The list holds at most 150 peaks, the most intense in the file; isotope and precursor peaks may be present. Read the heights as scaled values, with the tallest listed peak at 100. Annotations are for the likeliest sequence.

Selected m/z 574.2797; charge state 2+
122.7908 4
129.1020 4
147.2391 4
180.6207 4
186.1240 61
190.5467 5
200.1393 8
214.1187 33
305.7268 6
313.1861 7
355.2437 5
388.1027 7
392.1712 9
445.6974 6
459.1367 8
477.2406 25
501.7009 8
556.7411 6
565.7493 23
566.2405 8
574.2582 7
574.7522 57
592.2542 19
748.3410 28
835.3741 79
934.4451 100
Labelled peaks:
ion	m/z
y3 +GC(cam)R	392.1712
y5 +AE	592.2542
y7 +GV	748.3410
y8 +S	835.3741
y9 +V	934.4451
b2 +NV	214.1187
b3 +V	313.1861
a2	186.1240
Putative peptide: NVVSGVAEGC(cam)R
Chance of being right: 0.99
Modifications: carbamidomethylation on C10; Formula: C45H78N16O17S; Mass error: -0.3 ppm; Explained intensity: 63%; Bond coverage: 5 of 10; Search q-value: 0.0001; Precursor neutral mass: 1146.545 Da; Residues the ladder does not order: N1-V2, G5-V6, A7-E8, G9-R11

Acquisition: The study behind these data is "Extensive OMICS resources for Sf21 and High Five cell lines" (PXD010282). The study covers Spodoptera frugiperda and Trichoplusia ni. Protease: trypsin. Fragment peaks have been charge-reduced to 1+ wherever their charge could be determined.